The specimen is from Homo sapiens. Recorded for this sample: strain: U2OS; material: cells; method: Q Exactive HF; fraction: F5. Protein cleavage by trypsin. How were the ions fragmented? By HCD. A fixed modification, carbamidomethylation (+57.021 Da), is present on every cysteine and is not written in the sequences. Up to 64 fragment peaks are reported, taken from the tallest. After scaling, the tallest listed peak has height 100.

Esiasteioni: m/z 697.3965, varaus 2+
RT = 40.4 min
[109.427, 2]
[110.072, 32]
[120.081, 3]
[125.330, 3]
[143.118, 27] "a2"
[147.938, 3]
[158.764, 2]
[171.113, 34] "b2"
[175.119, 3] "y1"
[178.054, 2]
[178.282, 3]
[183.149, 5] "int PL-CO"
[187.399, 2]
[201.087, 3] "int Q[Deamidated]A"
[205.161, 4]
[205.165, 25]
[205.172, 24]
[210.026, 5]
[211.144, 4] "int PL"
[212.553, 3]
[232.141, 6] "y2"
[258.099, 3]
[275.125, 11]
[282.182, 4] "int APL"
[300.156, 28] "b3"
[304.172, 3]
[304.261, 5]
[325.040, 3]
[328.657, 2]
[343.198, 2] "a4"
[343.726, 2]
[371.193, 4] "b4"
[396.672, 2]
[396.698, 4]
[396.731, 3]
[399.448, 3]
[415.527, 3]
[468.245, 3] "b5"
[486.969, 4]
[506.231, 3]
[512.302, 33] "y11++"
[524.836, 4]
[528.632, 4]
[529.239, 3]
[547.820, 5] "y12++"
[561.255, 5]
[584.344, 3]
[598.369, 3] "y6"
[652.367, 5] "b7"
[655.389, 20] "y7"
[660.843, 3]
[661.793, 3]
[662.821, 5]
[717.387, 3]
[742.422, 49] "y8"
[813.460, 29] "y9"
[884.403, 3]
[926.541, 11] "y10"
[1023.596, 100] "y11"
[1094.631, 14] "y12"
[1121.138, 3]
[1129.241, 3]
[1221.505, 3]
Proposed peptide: GLQ[Deamidated]APLASGGPVLGR [0.99]
Chemical formula: C61H104N18O19
Monoisotopic mass: 1392.7725 Da
Precursor error: +4.3 ppm
Protein: Protein naked cuticle homolog 1 (NKD1, Q969G9)
Precursor neutral mass: 1392.778 Da
Order not shown by the fragments: G1-L2, G10-L13